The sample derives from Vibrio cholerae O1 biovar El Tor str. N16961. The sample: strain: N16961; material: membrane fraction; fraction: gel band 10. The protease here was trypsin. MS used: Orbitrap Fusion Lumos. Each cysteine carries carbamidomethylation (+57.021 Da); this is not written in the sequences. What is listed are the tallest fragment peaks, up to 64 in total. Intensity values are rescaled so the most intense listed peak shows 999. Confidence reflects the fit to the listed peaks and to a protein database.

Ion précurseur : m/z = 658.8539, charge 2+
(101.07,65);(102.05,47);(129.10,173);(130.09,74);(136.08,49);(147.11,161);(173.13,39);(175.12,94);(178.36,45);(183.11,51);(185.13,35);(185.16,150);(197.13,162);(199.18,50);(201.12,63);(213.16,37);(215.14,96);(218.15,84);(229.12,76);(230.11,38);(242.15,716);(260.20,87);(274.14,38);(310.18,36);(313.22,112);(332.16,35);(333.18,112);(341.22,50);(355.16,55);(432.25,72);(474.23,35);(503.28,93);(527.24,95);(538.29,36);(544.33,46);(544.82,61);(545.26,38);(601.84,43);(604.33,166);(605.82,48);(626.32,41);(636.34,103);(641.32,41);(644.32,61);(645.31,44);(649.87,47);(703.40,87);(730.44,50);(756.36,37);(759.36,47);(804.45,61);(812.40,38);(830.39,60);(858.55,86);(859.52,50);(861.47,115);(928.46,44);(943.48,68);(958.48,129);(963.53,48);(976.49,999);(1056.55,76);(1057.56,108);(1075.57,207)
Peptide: GALVN(deam)GTVTAVDAK
Confidence in the match: 0.99
Competing matches: none close
Formula: C56H97N15O21
Mass error: -3.9 ppm
Intensity explained: 63%
Bond coverage: 11 of 13
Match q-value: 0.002
Taxon: Vibrio cholerae
Order not shown by the fragments: G1-L3
Peak assignments: 101.07: a2, 129.10: y1-18, 130.09: y1-17, 147.11: y1, 185.13: int. AL, 185.16: int. LV-28, 201.12: y2-17, 213.16: int. LV, 218.15: y2, 242.15: b3, 313.22: a4, 333.18: y3, 341.22: b4, 432.25: y4, 503.28: y5, 538.29: y11^2+, 604.33: y6, 703.40: y7, 804.45: y8, 861.47: y9, 958.48: y10-18, 976.49: y10, 1057.56: y11-18, 1075.57: y11